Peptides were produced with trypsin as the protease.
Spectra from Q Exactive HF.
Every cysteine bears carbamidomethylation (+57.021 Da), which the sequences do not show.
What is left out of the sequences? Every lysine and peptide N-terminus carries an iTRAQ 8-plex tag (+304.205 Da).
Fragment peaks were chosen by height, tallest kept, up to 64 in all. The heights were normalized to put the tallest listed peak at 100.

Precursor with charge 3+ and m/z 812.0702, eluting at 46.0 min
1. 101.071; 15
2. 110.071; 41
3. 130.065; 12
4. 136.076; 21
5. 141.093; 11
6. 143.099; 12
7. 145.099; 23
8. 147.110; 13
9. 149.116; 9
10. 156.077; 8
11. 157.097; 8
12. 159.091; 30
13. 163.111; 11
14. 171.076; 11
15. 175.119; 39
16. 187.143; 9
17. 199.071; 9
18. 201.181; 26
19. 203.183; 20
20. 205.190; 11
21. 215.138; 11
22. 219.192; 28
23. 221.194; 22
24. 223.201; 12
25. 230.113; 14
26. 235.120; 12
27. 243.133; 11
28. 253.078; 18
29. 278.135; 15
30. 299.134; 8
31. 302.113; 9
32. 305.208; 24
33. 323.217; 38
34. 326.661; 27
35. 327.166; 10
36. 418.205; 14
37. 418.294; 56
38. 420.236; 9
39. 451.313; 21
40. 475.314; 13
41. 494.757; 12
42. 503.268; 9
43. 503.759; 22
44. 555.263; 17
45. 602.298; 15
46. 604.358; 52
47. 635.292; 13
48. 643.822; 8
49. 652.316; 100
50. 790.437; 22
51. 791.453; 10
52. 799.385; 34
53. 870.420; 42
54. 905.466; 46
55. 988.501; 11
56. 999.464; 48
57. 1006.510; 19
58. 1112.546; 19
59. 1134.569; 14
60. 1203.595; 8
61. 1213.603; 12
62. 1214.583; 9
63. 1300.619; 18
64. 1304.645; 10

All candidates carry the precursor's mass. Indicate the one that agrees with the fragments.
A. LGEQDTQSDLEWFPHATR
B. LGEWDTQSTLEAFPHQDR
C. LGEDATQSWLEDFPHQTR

LGEWDTQSTLEAFPHQDR, listed as B.

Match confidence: near certain
Fragment ions: 101.07 is immonium Q; 110.07 is immonium H; 159.09 is immonium W; 175.12 is y1; 187.14 is TL-CO internal; 215.14 is TL internal; 230.11 is TQ internal; 235.12 is PH internal; 243.13 is LE internal; 278.14 is y4++; 302.11 is WD internal; 326.66 is y5++; 418.21 is y3; 418.29 is b1; 475.31 is b2; 555.26 is y4; 604.36 is b3; 635.29 is y5-NH3; 652.32 is y5; 790.44 is b4; 799.39 is y6; 870.42 is y7; 905.47 is b5; 988.50 is b6-H2O; 999.46 is y8; 1006.51 is b6; 1112.55 is y9; 1134.57 is b7; 1203.60 is b8-H2O; 1213.60 is y10; 1300.62 is y11; 1304.65 is b9-H2O